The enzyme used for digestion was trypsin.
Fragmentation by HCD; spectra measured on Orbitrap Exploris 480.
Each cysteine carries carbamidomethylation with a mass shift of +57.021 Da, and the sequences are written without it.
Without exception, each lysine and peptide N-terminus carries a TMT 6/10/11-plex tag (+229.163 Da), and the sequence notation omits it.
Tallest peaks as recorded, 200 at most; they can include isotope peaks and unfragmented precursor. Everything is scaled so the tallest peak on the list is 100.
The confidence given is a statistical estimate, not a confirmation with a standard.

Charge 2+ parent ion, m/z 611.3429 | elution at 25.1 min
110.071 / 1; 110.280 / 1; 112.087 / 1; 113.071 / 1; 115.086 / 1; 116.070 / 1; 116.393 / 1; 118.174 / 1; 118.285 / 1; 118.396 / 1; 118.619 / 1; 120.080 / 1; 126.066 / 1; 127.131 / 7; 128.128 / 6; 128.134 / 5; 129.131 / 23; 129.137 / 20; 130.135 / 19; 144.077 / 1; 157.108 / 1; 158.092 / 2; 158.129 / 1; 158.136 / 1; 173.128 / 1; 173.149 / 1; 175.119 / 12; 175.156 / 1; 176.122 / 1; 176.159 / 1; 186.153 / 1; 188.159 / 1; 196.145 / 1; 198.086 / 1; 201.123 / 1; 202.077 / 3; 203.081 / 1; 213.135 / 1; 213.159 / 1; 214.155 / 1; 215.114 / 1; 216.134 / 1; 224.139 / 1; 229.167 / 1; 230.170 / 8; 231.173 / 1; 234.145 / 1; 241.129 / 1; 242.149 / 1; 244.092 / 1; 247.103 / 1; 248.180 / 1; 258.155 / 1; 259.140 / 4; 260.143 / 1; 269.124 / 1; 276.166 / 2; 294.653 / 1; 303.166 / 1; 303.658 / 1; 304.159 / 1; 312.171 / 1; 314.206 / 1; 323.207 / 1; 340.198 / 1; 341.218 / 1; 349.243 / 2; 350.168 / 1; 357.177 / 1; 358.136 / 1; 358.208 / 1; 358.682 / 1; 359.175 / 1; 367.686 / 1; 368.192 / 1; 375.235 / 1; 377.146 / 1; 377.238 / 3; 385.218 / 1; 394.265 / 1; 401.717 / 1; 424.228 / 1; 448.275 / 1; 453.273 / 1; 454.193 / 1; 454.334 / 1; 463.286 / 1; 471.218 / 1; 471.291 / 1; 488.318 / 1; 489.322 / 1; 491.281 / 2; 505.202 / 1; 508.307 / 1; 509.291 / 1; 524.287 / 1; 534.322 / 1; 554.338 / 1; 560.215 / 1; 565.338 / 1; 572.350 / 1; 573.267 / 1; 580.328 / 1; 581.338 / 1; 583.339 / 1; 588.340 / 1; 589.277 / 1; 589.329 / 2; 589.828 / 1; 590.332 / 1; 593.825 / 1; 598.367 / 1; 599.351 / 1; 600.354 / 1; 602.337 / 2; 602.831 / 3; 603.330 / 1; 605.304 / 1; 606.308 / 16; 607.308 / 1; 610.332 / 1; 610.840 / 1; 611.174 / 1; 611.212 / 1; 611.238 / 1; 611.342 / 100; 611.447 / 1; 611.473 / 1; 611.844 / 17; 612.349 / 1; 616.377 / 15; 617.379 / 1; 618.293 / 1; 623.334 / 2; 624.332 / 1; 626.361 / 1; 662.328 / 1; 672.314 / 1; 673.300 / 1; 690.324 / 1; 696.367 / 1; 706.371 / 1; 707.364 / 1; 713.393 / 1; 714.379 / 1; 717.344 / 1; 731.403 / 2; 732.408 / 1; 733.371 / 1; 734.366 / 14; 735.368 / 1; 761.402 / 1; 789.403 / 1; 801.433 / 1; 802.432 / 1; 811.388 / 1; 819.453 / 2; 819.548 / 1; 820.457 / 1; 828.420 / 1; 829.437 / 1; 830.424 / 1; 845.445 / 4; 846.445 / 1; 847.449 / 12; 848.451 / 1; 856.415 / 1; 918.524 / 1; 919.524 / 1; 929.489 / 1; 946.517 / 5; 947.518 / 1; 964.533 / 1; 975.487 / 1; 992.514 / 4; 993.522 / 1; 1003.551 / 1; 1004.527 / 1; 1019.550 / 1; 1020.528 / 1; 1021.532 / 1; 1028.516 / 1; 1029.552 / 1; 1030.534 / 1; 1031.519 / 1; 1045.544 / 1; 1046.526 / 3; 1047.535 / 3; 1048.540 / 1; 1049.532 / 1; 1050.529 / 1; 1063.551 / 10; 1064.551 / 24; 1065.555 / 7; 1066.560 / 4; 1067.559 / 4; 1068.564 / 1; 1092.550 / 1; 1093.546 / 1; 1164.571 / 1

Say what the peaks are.
175.12 -> y1 | 276.17 -> y2 | 375.24 -> y3 | 488.32 -> y4 | 616.38 -> y5 | 731.40 -> y6 | 845.45 -> y7 | 377.24 -> b1 | 491.28 -> b2 | 606.31 -> b3 | 734.37 -> b4 | 847.45 -> b5 | 946.52 -> b6 | 157.11 -> y1-H2O | 158.09 -> y1-NH3 | 258.16 -> y2-H2O | 259.14 -> y2-NH3 | 358.21 -> y3-NH3 | 471.29 -> y4-NH3 | 598.37 -> y5-H2O | 599.35 -> y5-NH3 | 713.39 -> y6-H2O | 714.38 -> y6-NH3 | 828.42 -> y7-NH3 | 589.28 -> b3-NH3 | 717.34 -> b4-NH3 | 829.44 -> b5-H2O | 830.42 -> b5-NH3 | 929.49 -> b6-NH3 | 1029.55 -> b7-H2O | 1030.53 -> b7-NH3 | 349.24 -> a1 | 463.29 -> a2 | 706.37 -> a4 | 819.45 -> a5 | 918.52 -> a6 | 602.34 -> prec-H2O 2+ | 602.83 -> prec-NH3 2+ | 611.34 -> prec 2+ | 173.13 -> int VT-CO | 201.12 -> int VT | 213.16 -> int LV | 214.16 -> int QL-CO | 242.15 -> int QL | 244.09 -> int DQ | 314.21 -> int LVT | 341.22 -> int QLV | 357.18 -> int DQL | 358.14 -> int NDQ | 471.22 -> int NDQL | 112.09 -> immonium R-NH3 | 120.08 -> immonium F | 230.17 -> tag ion | 127.13 -> reporter ion | 128.13 -> reporter ion | 128.13 -> reporter ion | 129.13 -> reporter ion | 129.14 -> reporter ion | 130.14 -> reporter ion | 176.12 -> y1 13C | 231.17 -> tag ion 13C | 260.14 -> y2-NH3 13C | 489.32 -> y4 13C | 600.35 -> y5-NH3 13C | 603.33 -> prec-NH3 2+ 13C | 607.31 -> b3 13C | 611.84 -> prec 2+ 13C | 612.35 -> prec 2+ 13C2 | 617.38 -> y5 13C | 732.41 -> y6 13C | 735.37 -> b4 13C | 820.46 -> a5 13C | 846.45 -> y7 13C | 848.45 -> b5 13C | 919.52 -> a6 13C | 947.52 -> b6 13C

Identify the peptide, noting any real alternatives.
FNDQLVTR
Probability: 99%